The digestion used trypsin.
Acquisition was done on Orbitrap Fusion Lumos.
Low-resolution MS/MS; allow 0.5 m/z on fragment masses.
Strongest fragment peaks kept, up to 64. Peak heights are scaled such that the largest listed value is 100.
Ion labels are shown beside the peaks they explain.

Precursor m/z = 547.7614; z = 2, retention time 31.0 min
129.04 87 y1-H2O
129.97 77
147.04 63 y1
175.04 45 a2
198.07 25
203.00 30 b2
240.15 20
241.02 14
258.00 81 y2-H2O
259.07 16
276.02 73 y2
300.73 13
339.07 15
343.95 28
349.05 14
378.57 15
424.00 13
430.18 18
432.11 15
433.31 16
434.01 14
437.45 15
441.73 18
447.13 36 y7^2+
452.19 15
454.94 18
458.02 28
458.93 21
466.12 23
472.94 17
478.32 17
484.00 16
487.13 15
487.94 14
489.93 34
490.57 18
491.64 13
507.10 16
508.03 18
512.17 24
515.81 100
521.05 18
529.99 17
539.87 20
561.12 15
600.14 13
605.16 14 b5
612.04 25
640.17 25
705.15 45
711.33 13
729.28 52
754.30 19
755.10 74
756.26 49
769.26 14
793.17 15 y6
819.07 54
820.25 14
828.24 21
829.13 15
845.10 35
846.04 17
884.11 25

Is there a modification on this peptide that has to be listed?
The answer is yes: oxidation on M4.

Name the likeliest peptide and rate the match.
DSVM(+15.99)RVDEK (confidence 0.99)

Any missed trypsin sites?
Yes: after R5 (1 in all).

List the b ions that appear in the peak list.
b2 and b5.

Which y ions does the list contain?
y1, y2, y6 and y7.

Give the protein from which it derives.
Talin-2 (TLN2, Q9Y4G6), residues 338 to 346.